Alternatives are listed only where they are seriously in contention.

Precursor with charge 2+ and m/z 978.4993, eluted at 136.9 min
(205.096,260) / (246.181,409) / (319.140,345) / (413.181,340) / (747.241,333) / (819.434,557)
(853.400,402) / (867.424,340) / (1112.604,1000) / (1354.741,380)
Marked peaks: y2 = 246.18 | y10 = 1112.60 | y12 = 1354.74 | y14^2 = 819.43 | b2 = 205.10 | b3 = 319.14 | internal PWE = 413.18
Leading candidate: FGNPWEIARPGEQVEVK [0.90]
Formula: C89H134N24O26 | Monoisotopic mass: 1954.9901 Da | Error: -3.1 ppm | Intensity explained: 75% | Backbone bonds with an ion: 5 of 16 | Measured neutral mass: 1954.984 Da | Residues whose order the peaks leave open: F1-G2, P4-W5, E6-I7, A8-E15, V16-K17

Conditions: Experimental condition: organism: Trichodesmium; material: colonies of mixed morphology; setting: open ocean surface, subtropical Atlantic; extract: SDS protein extract, tryptic digest. Proteolysis: trypsin. The experiment used Q Exactive HF as its mass spectrometer.